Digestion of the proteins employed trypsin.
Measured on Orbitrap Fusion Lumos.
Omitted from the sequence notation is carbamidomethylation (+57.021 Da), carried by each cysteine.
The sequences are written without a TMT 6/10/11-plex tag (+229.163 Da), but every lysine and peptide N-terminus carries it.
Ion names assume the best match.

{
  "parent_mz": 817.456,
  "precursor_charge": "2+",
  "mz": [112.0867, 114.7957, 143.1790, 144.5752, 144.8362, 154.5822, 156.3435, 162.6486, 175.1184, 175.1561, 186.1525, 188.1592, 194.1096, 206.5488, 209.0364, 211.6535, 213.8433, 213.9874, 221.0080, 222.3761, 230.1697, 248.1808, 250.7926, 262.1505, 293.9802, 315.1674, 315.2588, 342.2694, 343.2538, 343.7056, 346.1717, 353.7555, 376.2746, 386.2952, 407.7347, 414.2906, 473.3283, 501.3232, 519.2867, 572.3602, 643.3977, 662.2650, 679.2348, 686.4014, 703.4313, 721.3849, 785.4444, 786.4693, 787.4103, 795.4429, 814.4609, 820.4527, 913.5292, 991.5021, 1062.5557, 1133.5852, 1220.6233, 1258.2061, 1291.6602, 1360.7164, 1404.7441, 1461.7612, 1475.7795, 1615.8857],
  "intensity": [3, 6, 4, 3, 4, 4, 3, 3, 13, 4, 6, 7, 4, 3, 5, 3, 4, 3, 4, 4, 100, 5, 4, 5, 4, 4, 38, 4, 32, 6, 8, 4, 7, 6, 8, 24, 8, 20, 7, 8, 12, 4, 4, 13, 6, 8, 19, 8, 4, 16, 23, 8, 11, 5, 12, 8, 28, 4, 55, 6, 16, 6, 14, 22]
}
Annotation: 175.1184: y(1) +R | 262.1505: y(2) +S | 519.2867: y(5) +GVT | 721.3849: y(7) +TT | 820.4527: y(8) +V | 1062.5557: y(10) +NQ | 1133.5852: y(11) +A | 1220.6233: y(12) +S | 1291.6602: y(13) +A | 343.2538: b(1) +I | 414.2906: b(2) +A | 501.3232: b(3) +S | 572.3602: b(4) +A | 686.4014: b(5) +N | 814.4609: b(6) +Q | 913.5292: b(7) +V | 346.1717: y(3)-NH3 | 315.2588: a(1) | 386.2952: a(2) | 473.3283: a(3) | 786.4693: a(6) | 112.0867: immonium R-NH3 | 230.1697: whole tag
Candidate: IASANQVTTGVTSR (99%)
Modifications: only the fixed ones; Monoisotopic mass: 1632.8998 Da; Backbone bonds with an ion: 10 of 13; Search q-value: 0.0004; Measured neutral mass: 1632.897 Da; Order not fixed by the main ion series: G10-T12